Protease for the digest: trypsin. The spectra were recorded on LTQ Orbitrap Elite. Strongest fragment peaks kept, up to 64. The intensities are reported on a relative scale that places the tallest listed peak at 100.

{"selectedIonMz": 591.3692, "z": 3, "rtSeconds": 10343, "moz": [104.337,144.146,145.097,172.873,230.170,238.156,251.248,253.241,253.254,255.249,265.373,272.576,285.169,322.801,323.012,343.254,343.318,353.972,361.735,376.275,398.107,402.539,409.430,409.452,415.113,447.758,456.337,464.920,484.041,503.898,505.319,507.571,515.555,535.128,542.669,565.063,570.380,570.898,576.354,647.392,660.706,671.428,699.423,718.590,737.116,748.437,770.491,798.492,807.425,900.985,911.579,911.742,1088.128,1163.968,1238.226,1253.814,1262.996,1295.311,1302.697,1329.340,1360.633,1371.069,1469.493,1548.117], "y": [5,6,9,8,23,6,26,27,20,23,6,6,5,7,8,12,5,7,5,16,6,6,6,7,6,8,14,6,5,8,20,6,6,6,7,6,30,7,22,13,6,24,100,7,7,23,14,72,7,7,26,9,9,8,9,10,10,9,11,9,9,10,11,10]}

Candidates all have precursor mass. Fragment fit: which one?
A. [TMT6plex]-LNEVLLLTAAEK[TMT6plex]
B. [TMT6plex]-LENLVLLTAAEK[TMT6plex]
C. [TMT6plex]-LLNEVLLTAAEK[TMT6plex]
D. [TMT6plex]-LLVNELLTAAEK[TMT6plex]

(C)

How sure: secure, 99%
What each peak is: cleaved tag at 230.17, b1 at 343.25, y1 at 376.28, b2 at 456.34, y2 at 505.32, b3 at 570.38, y3 at 576.35, y4 at 647.39, a4 at 671.43, b4 at 699.42, y5 at 748.44, a5 at 770.49, b5 at 798.49, b6 at 911.58